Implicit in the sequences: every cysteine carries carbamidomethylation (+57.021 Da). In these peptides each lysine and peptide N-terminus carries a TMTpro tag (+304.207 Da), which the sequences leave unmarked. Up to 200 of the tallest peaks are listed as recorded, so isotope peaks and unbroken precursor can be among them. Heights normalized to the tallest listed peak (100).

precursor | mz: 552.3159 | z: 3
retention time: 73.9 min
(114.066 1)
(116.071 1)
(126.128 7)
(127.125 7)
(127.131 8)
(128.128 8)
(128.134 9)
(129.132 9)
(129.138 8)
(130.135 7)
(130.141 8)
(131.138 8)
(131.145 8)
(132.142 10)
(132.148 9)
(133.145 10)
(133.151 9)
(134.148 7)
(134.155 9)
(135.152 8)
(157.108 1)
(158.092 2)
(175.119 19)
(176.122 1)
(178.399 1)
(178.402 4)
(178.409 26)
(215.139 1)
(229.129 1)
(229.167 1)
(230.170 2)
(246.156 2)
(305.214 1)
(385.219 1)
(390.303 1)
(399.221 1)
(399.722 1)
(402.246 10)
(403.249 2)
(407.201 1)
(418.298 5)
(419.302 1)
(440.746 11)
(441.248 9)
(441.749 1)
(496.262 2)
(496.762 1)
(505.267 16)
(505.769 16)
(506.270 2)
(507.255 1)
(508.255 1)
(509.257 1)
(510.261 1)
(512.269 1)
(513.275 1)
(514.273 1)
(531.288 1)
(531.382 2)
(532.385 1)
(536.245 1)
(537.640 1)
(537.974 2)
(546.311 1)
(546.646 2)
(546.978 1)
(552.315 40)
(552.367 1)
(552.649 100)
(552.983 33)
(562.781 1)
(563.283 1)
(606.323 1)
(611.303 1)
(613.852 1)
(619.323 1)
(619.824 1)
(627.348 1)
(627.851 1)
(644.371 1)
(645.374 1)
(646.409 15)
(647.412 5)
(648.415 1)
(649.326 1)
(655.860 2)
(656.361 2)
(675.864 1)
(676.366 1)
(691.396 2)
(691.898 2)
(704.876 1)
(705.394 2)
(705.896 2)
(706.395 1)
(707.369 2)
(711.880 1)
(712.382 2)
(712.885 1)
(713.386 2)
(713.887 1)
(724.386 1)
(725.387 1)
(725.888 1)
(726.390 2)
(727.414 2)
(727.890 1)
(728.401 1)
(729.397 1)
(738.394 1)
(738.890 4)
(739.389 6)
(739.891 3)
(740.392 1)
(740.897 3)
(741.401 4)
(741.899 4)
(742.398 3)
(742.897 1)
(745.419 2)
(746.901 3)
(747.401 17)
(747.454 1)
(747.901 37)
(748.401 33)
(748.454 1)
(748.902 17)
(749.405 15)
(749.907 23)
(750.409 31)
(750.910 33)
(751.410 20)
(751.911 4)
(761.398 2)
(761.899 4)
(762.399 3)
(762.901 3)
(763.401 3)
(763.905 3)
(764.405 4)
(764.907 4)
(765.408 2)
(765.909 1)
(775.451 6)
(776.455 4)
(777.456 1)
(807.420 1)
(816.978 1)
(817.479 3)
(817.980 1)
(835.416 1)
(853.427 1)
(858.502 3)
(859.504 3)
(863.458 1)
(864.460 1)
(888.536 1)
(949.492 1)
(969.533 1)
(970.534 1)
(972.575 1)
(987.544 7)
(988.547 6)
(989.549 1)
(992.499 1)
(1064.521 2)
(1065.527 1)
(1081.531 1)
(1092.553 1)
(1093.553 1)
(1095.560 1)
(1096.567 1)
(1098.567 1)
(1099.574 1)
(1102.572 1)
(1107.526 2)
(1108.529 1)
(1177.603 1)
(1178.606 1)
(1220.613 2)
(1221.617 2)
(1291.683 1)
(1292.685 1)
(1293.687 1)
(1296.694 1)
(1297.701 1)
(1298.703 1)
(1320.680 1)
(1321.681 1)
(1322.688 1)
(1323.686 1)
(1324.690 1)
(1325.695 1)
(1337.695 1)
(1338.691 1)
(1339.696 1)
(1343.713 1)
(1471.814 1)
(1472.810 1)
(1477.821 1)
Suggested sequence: LLDELTLEGVAR + a sodium ion in place of a proton (+21.982 Da) (site open) (prob. 0.90)
Protein: NAD-dependent protein deacetylase sirtuin-2 (SIRT2, Q8IXJ6) | Protein positions: 58-69
Identified fragments:
126.128 → reporter
127.125 → reporter
127.131 → reporter
128.128 → reporter
128.134 → reporter
129.132 → reporter
129.138 → reporter
130.135 → reporter
130.141 → reporter
131.138 → reporter
131.145 → reporter
132.142 → reporter
132.148 → reporter
133.145 → reporter
133.151 → reporter
134.148 → reporter
134.155 → reporter
135.152 → reporter
157.108 → y1-H2O+
158.092 → y1-NH3+
175.119 → y1+
176.122 → y1+ iso1
229.129 → y2-NH3+
246.156 → y2+
305.214 → tag ion
385.219 → y4-NH3+
390.303 → a1+
399.221 → int LEGV
402.246 → y4+
403.249 → y4+ iso1
418.298 → b1+
419.302 → b1+ iso1
496.262 → y9-H2O++
496.762 → y9-H2O++ iso1
505.267 → y9++
505.769 → y9++ iso1
506.270 → y9++ iso2
513.275 → y5-H2O+
531.288 → y5+
531.382 → b2+
532.385 → b2+ iso1
546.311 → parent-H2O+++
552.315 → parent+++
562.781 → y10++
563.283 → y10++ iso1
619.323 → y11++
619.824 → y11++ iso1
627.348 → y6-NH3+
644.371 → y6+
645.374 → y6+ iso1
646.409 → b3+
647.412 → b3+ iso1
648.415 → b3+ iso2
727.414 → y7-H2O+
745.419 → y7+
858.502 → y8+
859.504 → y8+ iso1
992.499 → y9-NH3+
1107.526 → y10-NH3+
1108.529 → y10-NH3+ iso1
1220.613 → y11-NH3+
1221.617 → y11-NH3+ iso1

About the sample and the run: Organism(s): Homo sapiens. Digestion was done with trypsin. Acquisition details: instrument Orbitrap Fusion Lumos, fragmentation HCD.